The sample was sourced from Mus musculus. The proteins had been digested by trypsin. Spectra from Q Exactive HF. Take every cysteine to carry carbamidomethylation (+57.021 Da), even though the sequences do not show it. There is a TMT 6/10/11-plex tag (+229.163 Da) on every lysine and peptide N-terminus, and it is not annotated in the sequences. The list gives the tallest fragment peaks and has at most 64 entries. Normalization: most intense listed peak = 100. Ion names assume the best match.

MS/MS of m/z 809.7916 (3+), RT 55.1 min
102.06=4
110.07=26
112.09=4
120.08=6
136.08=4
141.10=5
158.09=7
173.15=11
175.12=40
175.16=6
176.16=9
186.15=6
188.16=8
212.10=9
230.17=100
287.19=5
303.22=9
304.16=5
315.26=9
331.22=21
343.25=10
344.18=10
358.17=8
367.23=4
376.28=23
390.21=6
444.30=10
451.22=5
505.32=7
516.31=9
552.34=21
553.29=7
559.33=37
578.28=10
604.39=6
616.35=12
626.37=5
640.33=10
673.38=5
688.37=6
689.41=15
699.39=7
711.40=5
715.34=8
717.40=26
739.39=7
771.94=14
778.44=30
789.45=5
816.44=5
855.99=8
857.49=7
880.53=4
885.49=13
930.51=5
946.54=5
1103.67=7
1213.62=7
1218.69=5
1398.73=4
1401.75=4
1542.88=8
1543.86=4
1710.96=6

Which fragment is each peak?
- 175.12: y1 +R
- 304.16: y2 +E
- 516.31: y4 +LV
- 1103.67: y7 +KTE
- 552.34: y7²⁺
- 1218.69: y8 +D
- 1542.88: y11 +PNI
- 771.94: y11²⁺
- 1710.96: y13 +PA
- 855.99: y13²⁺
- 331.22: b1 +T
- 444.30: b2 +L
- 559.33: b3 +D
- 616.35: b4 +G
- 717.40: b5 +T
- 885.49: b7 +PA
- 158.09: y1-NH3
- 699.39: b5-H2O
- 303.22: a1
- 689.41: a5
- 857.49: a7
- 102.06: imm. E
- 112.09: imm. R-NH3
- 230.17: tag ion

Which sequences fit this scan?
- TLDGTPAPNIDKTELVER 0.99

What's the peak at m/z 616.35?
m/z 616.35 = b4; the first 4 residues (TLDG), charge 1+.

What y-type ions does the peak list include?
y1, y2, y4, y7, y8, y11 and y13.

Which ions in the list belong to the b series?
b1, b2, b3, b4, b5 and b7.

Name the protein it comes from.
Aminopeptidase N (Anpep, P97449), residues 141 to 158.